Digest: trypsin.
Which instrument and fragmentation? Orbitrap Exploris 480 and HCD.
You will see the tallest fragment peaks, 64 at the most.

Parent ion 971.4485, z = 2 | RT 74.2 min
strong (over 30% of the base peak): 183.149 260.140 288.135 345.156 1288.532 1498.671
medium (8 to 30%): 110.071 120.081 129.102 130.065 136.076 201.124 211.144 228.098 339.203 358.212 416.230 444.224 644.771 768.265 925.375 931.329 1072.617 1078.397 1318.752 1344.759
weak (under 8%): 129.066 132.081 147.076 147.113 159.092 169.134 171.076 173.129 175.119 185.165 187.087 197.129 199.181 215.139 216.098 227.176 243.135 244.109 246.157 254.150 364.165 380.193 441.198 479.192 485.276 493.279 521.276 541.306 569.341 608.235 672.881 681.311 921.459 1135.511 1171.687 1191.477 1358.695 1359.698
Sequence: TWGVPIPIFYC[+57.0215]EDC[+57.0215]GK (very strong, 99%)
Modified residues: carbamidomethylation on C11 and carbamidomethylation on C14
Elemental formula: C89H128N20O25S2
Theoretical neutral mass: 1940.8801 Da
Error: +1.2 ppm
Intensity explained: 70%
Measured neutral mass: 1940.882 Da
Order not fixed by the main ion series: T1-W2, P5-I6, C14-G15
Assignments:
m/z 147.113: y1
m/z 364.165: y3
m/z 479.192: y4
m/z 608.235: y5
m/z 768.265: y6
m/z 931.329: y7
m/z 1078.397: y8
m/z 1191.477: y9
m/z 1288.532: y10
m/z 644.771: y10^2
m/z 1498.671: y12
m/z 288.135: b2
m/z 345.156: b3
m/z 444.224: b4
m/z 129.102: y1-H2O
m/z 260.140: a2
m/z 416.230: a4
m/z 169.134: VP-CO internal
m/z 183.149: PI-CO internal
m/z 197.129: VP internal
m/z 211.144: PI internal
m/z 244.109: WG internal
m/z 254.150: GVP internal
m/z 358.212: PIF internal
m/z 521.276: PIFY internal
m/z 681.311: PIFYC[+57.0215] internal
m/z 120.081: immonium F
m/z 136.076: immonium Y
m/z 159.092: immonium W